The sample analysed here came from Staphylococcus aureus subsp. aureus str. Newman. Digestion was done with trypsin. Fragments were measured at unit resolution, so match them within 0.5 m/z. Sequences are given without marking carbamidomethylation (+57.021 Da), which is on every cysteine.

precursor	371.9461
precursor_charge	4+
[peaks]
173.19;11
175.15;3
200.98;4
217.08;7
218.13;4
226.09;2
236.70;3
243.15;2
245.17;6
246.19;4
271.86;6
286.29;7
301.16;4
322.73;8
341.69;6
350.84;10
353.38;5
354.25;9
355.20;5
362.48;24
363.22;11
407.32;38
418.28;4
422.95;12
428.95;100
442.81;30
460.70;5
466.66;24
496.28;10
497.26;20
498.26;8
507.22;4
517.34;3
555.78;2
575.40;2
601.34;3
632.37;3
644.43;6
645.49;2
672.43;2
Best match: SLRDEALEMHKR
Confidence: firm, 99%
Next best: none found
Calculated mass: 1483.7565 Da
Mass error: -0.8 ppm
Share of listed intensity explained: 54%
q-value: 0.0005
Observed mass: 1483.755 Da
Fragment annotation: [(173.19, "a(2)"), (175.15, "y(1)"), (200.98, "b(2)"), (350.84, "y(5)^2"), (407.32, "y(6)^2"), (428.95, "y(10)^3"), (442.81, "y(7)^2"), (466.66, "y(11)^3"), (507.22, "y(8)^2"), (601.34, "b(5)"), (672.43, "b(6)")]